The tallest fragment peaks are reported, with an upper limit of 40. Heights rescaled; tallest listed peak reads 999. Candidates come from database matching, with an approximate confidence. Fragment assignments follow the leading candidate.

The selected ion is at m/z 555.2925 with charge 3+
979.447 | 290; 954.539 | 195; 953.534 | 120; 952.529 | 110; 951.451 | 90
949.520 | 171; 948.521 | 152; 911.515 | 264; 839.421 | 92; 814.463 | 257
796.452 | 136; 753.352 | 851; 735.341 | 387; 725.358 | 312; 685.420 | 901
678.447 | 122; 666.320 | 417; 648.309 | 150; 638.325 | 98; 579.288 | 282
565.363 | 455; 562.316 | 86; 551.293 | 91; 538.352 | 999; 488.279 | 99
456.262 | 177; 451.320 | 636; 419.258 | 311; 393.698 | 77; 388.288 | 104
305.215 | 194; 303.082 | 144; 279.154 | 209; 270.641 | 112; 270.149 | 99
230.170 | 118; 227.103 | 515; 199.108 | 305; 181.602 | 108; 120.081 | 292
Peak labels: y1 at 451.320, y2 at 538.352, y3 at 685.420, y4 at 814.463, y5 at 911.515, y5^2 at 456.262, b1 at 419.258, b2 at 579.288, b3 at 666.320, b4 at 753.352, b6 at 979.447, y4-H2O at 796.452, b3-H2O at 648.309, b4-H2O at 735.341, a2 at 551.293, a3 at 638.325, a4 at 725.358, a6 at 951.451, int PE-CO at 199.108, int PE at 227.103, F immonium at 120.081, intact tag at 305.215
Peptide: (tmtpro)-NC(cam)SSPEFSK(tmtpro)
Assignment confidence: confident, 99%
Close rivals: -
Elemental formula: C59[13C]14H116N14[15N]4O23S; Cleavages seen: 8 of 8; Taxon: Mus musculus; Residues the ladder does not order: none

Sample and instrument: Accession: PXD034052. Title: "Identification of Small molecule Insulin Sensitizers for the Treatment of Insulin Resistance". Origin (species): Mus musculus. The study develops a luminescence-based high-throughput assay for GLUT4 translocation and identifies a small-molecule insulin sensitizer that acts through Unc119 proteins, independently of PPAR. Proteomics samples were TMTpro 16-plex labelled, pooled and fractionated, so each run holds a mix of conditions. Experimental condition: multiplex: pooled TMTpro-16plex channels of mixed experimental conditions. Protease: trypsin. Instrument: Orbitrap Eclipse, HCD.